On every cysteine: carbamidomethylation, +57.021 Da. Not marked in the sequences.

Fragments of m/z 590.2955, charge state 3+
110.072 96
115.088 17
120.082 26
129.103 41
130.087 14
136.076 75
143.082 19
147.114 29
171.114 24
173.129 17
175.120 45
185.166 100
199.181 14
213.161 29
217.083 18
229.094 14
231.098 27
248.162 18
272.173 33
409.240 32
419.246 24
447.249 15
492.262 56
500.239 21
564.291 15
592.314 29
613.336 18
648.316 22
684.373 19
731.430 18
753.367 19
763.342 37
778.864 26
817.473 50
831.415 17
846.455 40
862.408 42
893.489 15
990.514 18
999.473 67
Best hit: VLTENNVHVDNDLMR
Certainty: 99%
Calculated mass: 1767.8574 Da | Mass error: +4.1 ppm | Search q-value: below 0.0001 | Source protein: ATPase expression protein 1 (AEP1, A0A1D8PPI1) | Residues the ladder does not order: V1-L2, T3-V7, N11-D12, L13-M14
Assigned peaks: y1 (175.120); y3 (419.246); y5 (648.316); y6 (763.342); y7 (862.408); y8 (999.473); y8^2 (500.239); y13^2 (778.864); b2 (213.161); a2 (185.166); internal-NN (229.094); internal-TE (231.098); imm. H (110.072)

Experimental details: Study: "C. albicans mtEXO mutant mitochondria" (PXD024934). Taxon: Candida albicans. Sample details: material: isolated mitochondria; extract: FASP trypsin digest. Protein digestion was performed with trypsin. Which instrument and fragmentation? LTQ Orbitrap Elite and HCD.